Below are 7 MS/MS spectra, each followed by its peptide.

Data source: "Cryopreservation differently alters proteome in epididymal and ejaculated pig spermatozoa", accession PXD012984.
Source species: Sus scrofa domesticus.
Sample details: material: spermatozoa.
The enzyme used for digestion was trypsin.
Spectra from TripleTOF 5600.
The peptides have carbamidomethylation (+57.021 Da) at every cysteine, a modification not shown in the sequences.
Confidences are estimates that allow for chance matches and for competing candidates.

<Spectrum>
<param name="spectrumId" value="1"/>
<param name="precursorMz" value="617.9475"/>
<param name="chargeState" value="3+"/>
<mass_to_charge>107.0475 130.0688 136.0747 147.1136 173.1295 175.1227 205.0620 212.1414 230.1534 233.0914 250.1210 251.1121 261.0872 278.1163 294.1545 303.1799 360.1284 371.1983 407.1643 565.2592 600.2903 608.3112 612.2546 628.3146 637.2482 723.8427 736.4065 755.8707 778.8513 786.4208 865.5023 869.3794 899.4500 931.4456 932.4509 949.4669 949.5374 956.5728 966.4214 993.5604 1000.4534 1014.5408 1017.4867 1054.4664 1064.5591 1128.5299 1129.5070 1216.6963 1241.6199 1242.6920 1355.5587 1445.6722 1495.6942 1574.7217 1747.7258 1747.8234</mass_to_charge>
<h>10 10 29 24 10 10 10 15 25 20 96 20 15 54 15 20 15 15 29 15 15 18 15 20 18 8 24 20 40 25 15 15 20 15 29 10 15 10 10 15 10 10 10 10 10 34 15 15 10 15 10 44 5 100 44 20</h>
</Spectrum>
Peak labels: 147.1136: y1 +K, 608.3112: y5, 736.4065: y6 +K, 899.4500: y7 +Y, 1128.5299: y9 +DN, 1241.6199: y10 +I, 1445.6722: y12 +GM[Oxidation], 1574.7217: y13 +E, 869.3794: y14++ +Y, 278.1163: b2 +NY, 778.8513: y13-H2O++, 261.0872: b2-NH3, 250.1210: a2, 136.0747: imm Y
Interpretation: NYEGM[Oxidation]IDNYKSQVM[Oxidation]K, almost certain, 99%
Error: +1.5 ppm; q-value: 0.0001; Neutral mass: 1850.821 Da

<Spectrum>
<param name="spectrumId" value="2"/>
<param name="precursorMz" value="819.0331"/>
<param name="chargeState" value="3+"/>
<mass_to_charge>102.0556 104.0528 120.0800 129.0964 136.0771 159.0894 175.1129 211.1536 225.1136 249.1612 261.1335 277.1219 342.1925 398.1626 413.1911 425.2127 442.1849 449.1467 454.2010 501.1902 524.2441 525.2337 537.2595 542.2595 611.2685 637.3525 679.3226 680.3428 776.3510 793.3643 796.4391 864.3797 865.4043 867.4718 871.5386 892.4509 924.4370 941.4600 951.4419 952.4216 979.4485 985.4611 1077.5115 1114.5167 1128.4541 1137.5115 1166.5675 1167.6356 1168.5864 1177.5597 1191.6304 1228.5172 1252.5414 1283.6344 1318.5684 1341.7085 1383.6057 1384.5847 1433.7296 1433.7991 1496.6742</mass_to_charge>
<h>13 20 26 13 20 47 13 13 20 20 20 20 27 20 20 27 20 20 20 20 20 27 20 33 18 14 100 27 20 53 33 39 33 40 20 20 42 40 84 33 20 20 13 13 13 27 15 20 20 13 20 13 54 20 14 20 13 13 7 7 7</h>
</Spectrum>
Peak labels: 679.3226: y5, 793.3643: y6 +N, 951.4419: y8 +SA, 1137.5115: y9 +W, 1252.5414: y10 +D, 1383.6057: y11 +M, 542.2595: b5, 941.4600: b9, 1318.5684: b12 +MMD, 776.3510: y6-NH3, 454.2010: b4-NH3, 524.2441: b5-H2O, 525.2337: b5-NH3, 924.4370: b9-NH3, 102.0556: imm E, 104.0528: imm M, 120.0800: imm F, 159.0894: imm W
Interpretation: QNVEAISQAMMDWSANPMFER, highly likely, 90%
Error: +0.3 ppm; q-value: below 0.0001; Neutral mass: 2454.077 Da

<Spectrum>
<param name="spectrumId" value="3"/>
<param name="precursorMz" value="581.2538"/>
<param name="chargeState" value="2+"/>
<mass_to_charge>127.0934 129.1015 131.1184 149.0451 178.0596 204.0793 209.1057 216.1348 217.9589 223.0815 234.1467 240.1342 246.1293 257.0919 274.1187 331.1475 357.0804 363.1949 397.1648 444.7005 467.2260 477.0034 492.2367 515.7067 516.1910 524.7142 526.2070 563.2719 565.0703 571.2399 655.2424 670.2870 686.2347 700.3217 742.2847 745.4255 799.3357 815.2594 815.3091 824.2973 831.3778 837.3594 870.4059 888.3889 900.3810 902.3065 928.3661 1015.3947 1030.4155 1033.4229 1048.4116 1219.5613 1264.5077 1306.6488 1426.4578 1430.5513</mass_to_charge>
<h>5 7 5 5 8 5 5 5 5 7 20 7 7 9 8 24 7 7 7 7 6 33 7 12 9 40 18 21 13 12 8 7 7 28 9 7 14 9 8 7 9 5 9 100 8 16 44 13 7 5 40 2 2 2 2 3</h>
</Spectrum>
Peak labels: 234.1467: y2 +SK, 363.1949: y3 +E, 492.2367: y4 +E, 563.2719: y5 +A, 700.3217: y6 +H, 831.3778: y7 +M, 888.3889: y8 +G, 444.7005: y8++, 1048.4116: y9 +C, 524.7142: y9++, 274.1187: b2 +LC, 331.1475: b3 +G, 670.2870: b6 +MHA, 799.3357: b7 +E, 928.3661: b8 +E, 1015.3947: b9 +S, 129.1015: y1-H2O, 216.1348: y2-H2O, 1030.4155: y9-H2O, 515.7067: y9-H2O++, 516.1910: y9-NH3++, 246.1293: a2, 900.3810: a8, 209.1057: internal HA, 397.1648: internal GMHA
Interpretation: LCGMHAEESK, almost certain, 99%
Error: -2.0 ppm; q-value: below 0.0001; Source protein: Leucine zipper protein 2 (LUZP2, A0A8D0WZU1); Location: 146-155; Neutral mass: 1160.493 Da

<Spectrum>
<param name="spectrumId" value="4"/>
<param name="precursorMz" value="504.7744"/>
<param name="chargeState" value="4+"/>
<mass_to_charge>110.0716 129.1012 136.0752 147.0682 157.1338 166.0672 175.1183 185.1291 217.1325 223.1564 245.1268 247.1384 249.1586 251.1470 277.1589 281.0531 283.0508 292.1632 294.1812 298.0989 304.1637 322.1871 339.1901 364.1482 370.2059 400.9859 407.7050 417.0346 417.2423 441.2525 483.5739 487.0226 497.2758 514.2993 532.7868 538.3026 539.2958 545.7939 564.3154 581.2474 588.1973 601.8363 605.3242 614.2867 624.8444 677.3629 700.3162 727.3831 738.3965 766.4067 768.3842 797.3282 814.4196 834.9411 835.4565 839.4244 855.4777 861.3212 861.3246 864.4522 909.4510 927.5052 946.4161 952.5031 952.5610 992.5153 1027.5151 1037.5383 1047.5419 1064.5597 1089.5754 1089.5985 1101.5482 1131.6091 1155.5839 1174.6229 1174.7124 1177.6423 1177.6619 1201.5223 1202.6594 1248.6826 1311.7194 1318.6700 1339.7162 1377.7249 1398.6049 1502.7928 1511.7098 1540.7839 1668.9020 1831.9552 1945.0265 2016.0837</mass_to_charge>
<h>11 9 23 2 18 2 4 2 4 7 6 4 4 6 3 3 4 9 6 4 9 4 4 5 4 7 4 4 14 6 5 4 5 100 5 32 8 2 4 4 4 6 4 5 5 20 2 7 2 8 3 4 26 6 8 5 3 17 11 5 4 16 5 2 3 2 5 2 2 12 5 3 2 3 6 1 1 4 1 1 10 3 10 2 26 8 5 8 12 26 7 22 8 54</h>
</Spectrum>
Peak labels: 175.1183: y1 +R, 304.1637: y2 +E, 417.2423: y3 +I, 514.2993: y4 +P, 677.3629: y5 +Y, 339.1901: y5++, 814.4196: y6 +H, 927.5052: y7 +L, 1064.5597: y8 +H, 532.7868: y8++, 1177.6423: y9 +L, 1248.6826: y10 +A, 624.8444: y10++, 1377.7249: y11 +E, 1540.7839: y12 +Y, 1668.9020: y13 +K, 834.9411: y13++, 1831.9552: y14 +Y, 1945.0265: y15 +L, 185.1291: b2 +AL, 768.3842: b6, 839.4244: b7 +A, 952.5031: b8 +L, 1089.5754: b9 +H, 1202.6594: b10 +L, 601.8363: b10++, 1339.7162: b11 +H, 1502.7928: b12 +Y, 497.2758: y4-NH3, 1047.5419: y8-NH3, 157.1338: a2, 1311.7194: a11, 292.1632: internal YK, 322.1871: internal ALH, 364.1482: internal YEA, 110.0716: imm H, 136.0752: imm Y
Interpretation: ALYKYEALHLHYPIER, almost certain, 99%
Error: +2.8 ppm; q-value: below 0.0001; Neutral mass: 2015.068 Da

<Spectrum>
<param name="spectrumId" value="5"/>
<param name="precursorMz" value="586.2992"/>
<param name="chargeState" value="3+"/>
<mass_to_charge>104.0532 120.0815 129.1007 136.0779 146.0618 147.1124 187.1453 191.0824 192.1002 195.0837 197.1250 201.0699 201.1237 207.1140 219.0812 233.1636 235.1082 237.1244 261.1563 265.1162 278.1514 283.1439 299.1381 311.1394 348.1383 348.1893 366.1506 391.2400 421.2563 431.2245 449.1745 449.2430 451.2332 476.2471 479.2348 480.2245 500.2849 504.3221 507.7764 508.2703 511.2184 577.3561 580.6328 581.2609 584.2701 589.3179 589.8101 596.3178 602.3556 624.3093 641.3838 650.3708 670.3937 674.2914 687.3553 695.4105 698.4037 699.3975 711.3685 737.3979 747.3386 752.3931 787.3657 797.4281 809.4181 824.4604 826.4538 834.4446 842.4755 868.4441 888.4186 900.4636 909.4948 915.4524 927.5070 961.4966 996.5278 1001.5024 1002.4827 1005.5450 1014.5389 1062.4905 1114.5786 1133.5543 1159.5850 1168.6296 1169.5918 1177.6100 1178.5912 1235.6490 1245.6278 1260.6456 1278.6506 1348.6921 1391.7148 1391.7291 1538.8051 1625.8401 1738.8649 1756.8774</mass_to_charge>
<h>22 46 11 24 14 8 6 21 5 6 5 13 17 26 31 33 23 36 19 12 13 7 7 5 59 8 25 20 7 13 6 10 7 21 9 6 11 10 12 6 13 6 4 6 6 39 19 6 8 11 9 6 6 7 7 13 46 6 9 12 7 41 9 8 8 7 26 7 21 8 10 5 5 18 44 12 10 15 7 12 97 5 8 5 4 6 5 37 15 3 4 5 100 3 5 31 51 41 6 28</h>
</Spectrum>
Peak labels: 147.1124: y1 +K, 278.1514: y2 +M, 391.2400: y3 +L, 504.3221: y4 +I, 641.3838: y5 +H, 698.4037: y6 +G, 826.4538: y7 +Q, 927.5070: y8 +T, 1014.5389: y9 +S, 507.7764: y9++, 1177.6100: y10 +Y, 1278.6506: y11 +T, 1391.7291: y12 +I, 1538.8051: y13 +F, 1625.8401: y14 +S, 219.0812: b2 +MS, 366.1506: b3 +F, 479.2348: b4 +I, 809.4181: y7-NH3, 909.4948: y8-H2O, 996.5278: y9-H2O, 1159.5850: y10-H2O, 1260.6456: y11-H2O, 687.3553: y12-H2O++, 201.0699: b2-H2O, 348.1383: b3-H2O, 191.0824: a2, 580.6328: precursor-NH3+++, 1756.8774: precursor, 207.1140: internal SF-CO, 235.1082: internal SF, 421.2563: internal GHIL, 449.2430: internal SFIT, 104.0532: imm M, 120.0815: imm F, 136.0779: imm Y
Interpretation: MSFITYSTQGHILMK, almost certain, 99%
Error: +4.0 ppm; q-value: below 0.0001; Neutral mass: 1755.876 Da

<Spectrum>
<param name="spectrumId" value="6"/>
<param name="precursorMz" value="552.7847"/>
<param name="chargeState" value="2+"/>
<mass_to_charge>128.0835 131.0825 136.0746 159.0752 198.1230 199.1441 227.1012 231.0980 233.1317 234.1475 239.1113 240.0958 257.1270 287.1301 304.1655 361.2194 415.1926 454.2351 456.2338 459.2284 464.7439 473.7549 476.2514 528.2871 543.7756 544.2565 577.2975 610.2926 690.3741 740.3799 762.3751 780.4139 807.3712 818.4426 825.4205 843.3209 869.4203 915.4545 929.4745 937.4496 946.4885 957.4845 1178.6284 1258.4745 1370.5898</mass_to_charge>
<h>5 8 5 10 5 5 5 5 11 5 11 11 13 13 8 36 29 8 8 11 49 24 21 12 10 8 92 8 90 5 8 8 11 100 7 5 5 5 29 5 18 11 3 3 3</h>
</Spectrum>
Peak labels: 361.2194: y3 +SVR, 476.2514: y4 +D, 577.2975: y5 +T, 690.3741: y6 +I, 818.4426: y7 +Q, 946.4885: y8 +Q, 473.7549: y8++, 159.0752: b2 +SA, 287.1301: b3 +Q, 415.1926: b4 +Q, 528.2871: b5 +I, 459.2284: y4-NH3, 929.4745: y8-NH3, 464.7439: y8-H2O++, 131.0825: a2, 543.7756: precursor-H2O++
Interpretation: SAQQITDSVR, almost certain, 99%
Error: -2.0 ppm; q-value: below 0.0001; Neutral mass: 1103.555 Da

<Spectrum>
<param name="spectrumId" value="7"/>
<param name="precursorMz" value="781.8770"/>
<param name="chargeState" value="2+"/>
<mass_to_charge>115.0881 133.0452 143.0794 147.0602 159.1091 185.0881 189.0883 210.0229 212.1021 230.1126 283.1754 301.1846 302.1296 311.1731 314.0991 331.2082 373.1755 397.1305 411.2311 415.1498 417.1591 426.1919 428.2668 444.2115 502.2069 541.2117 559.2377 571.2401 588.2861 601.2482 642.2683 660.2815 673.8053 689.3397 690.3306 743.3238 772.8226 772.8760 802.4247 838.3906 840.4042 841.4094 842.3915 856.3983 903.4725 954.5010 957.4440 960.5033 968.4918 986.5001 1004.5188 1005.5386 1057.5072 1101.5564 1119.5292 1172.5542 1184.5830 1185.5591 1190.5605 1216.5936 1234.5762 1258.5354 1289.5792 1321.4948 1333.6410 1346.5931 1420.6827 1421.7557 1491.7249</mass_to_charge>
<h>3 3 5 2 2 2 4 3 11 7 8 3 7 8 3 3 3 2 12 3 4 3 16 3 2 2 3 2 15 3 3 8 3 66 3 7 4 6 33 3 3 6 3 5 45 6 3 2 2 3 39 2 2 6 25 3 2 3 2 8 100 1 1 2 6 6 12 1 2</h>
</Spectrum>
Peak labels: 331.2082: y3 +GVR, 428.2668: y4 +P, 588.2861: y5 +C, 689.3397: y6 +T, 802.4247: y7 +I, 903.4725: y8 +T, 1004.5188: y9 +T, 1119.5292: y10 +D, 1234.5762: y11 +D, 1333.6410: y12 +V, 1420.6827: y13 +S, 1491.7249: y14 +A, 143.0794: b2 +AA, 230.1126: b3 +S, 444.2115: b5 +VD, 559.2377: b6 +D, 660.2815: b7 +T, 1289.5792: b13, 411.2311: y4-NH3, 986.5001: y9-H2O, 1101.5564: y10-H2O, 212.1021: b3-H2O, 311.1731: b4-H2O, 426.1919: b5-H2O, 642.2683: b7-H2O, 743.3238: b8-H2O, 856.3983: b9-H2O, 957.4440: b10-H2O, 115.0881: a2, 772.8760: precursor-H2O++, 417.1591: internal SVDD
Interpretation: AASVDDTTITCPGVR, almost certain, 99%
Error: -0.8 ppm; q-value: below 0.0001; Neutral mass: 1561.739 Da